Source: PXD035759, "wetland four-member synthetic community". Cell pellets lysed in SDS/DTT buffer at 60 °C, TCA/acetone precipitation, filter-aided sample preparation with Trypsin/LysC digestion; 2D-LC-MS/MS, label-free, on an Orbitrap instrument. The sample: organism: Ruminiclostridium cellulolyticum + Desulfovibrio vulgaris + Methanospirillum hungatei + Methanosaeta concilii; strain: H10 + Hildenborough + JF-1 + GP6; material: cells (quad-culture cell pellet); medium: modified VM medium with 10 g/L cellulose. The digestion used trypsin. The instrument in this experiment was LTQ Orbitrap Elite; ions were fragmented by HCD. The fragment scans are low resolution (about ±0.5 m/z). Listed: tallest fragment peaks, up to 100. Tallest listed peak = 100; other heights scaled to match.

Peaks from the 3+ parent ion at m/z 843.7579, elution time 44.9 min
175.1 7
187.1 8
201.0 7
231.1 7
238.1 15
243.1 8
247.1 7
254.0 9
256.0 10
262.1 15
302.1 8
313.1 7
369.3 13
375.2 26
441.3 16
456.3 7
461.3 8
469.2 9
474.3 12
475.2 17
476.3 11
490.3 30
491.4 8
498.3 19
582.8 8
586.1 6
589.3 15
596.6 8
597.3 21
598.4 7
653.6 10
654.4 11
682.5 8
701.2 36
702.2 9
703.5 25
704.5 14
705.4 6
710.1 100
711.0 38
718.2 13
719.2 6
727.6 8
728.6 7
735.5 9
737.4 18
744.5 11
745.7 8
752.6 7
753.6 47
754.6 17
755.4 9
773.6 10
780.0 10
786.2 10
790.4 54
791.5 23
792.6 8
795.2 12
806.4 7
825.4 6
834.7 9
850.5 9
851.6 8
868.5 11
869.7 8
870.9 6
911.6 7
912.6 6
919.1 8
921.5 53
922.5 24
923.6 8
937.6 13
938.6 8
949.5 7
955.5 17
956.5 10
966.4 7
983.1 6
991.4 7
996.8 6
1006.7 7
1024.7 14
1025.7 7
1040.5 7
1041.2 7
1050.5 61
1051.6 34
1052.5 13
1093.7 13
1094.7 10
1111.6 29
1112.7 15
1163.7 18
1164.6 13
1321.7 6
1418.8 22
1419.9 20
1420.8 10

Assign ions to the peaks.
175.1 (y1); 262.1 (y2); 375.2 (y3); 441.3 (a6); 461.3 (y8^2); 469.2 (b6); 490.3 (y4); 491.4 (y4 M+1); 589.3 (y5); 597.3 (b7); 598.4 (b7 M+1); 654.4 (b8); 703.5 (y6); 704.5 (y6 M+1); 710.1 (y13^2); 735.5 (b9-18); 744.5 (y14-18^2); 753.6 (y14^2); 790.4 (y7); 791.5 (y7 M+1); 911.6 (b11); 921.5 (y8); 922.5 (y8 M+1); 1006.7 (b12-18); 1024.7 (b12); 1025.7 (b12 M+1); 1050.5 (y9); 1051.6 (y9 M+1); 1111.6 (b13); 1112.7 (b13 M+1); 1163.7 (y10); 1164.6 (y10 M+1); 1321.7 (y12); 1418.8 (y13); 1419.9 (y13 M+1)

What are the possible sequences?
GVPAGSQGVGTLSPGTLEMSNVDLSR
ID confidence: confident, 99%

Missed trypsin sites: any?
None were missed.

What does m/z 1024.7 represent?
m/z 1024.7, ion b12, the first 12 residues (GVPAGSQGVGTL), charge 1+.